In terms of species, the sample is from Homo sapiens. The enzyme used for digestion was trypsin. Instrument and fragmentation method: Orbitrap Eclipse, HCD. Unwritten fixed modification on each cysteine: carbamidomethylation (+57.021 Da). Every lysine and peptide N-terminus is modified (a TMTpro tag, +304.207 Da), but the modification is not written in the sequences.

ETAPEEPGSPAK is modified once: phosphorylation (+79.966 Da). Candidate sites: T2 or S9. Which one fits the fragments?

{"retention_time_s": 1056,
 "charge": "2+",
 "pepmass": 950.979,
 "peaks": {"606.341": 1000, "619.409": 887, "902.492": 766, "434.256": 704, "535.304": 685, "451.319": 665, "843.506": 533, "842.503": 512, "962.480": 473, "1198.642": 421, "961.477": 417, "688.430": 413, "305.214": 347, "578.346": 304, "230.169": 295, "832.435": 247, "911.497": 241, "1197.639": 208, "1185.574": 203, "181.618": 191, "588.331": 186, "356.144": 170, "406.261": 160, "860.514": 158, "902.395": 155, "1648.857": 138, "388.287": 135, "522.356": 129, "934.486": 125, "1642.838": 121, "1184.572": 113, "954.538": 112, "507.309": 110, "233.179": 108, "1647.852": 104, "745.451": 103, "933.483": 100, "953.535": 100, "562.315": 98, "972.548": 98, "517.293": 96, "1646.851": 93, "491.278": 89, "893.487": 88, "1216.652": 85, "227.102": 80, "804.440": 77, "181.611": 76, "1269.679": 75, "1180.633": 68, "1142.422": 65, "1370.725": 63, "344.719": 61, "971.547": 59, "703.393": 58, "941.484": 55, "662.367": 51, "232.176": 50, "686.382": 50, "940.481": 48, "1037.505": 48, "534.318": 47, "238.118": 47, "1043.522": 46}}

With the modification at S9, the peptide reads ETAPEEPGS[+79.9663]PAK. Placement on S9 fits b2 at 535.304, b3 at 606.341 and b6 at 961.477; placement on T2 does not.

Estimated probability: 0.99
Annotated peaks:
227.102: PE internal
305.214: tag ion
356.144: PEE internal
406.261: a1
434.256: b1
451.319: y1
507.309: a2
517.293: b2-H2O
522.356: y2
535.304: b2
578.346: a3
588.331: b3-H2O
606.341: b3
619.409: y3
688.430: y4-H3PO4
703.393: b4
745.451: y5-H3PO4
804.440: a5
832.435: b5
842.503: y6-H3PO4
843.506: y6-H3PO4 M+1
933.483: a6
940.481: y6
941.484: y6 M+1
961.477: b6
962.480: b6 M+1
971.547: y7-H3PO4
1184.572: b9-H3PO4
1197.639: y9-H3PO4